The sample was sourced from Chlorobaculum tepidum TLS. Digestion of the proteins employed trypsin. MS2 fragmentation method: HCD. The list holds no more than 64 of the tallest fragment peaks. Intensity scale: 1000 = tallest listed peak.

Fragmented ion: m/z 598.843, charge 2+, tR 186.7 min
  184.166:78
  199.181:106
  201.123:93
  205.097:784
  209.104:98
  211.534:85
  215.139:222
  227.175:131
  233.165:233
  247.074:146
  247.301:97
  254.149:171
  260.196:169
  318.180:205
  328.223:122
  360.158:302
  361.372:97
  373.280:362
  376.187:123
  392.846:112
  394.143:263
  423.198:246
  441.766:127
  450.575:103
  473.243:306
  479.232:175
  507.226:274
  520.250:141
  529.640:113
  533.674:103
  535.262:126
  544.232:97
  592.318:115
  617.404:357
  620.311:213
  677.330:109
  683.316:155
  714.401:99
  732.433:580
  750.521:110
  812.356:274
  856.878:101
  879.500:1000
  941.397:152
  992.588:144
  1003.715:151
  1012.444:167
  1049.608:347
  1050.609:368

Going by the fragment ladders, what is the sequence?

The precursor at m/z 598.843, charge 2+, has a neutral mass of 1195.671 Da.

y series | from C-terminus | start H2O + H+ (19.018):
y2 260.196: +241.178 = perhaps K + L/I (order unknown)
y3 373.280: +113.084 = L/I
y5 617.404: +244.124 = perhaps F + P, or L/I + M (order unknown)
y6 732.433: +115.029 = D
y7 879.500: +147.067 = F
y8 992.588: +113.088 = L/I
y9 1049.608: +57.020 = G
Remainder from the last y ion to MH+: 147.07 = F

Take a proton (1.007) as the start and read the b series from the N-terminus:
b2 205.097: +204.090 = perhaps F + G (order unknown)
b3 318.180: +113.083 = L/I

These singly charged ions give only part of the sequence: FGLFD{244.124}L{241.178}. L stands for leucine or isoleucine, which have the same mass.

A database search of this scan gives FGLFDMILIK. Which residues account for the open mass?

Gap 244.124 -> MI (244.125)
Gap 241.178 -> IK (241.179)
Total: 1195.668 Da calculated, 1195.671 Da from the precursor.

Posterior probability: 99%
Identified fragments: 260.196 = y2, 373.280 = y3, 617.404 = y5, 732.433 = y6, 879.500 = y7, 992.588 = y8, 1049.608 = y9, 205.097 = b2, 318.180 = b3, 360.158 = DMI internal, 376.187 = LFD internal, 394.143 = FDM internal, 473.243 = DMIL internal, 507.226 = LFDM internal, 1050.609 = y9 isotope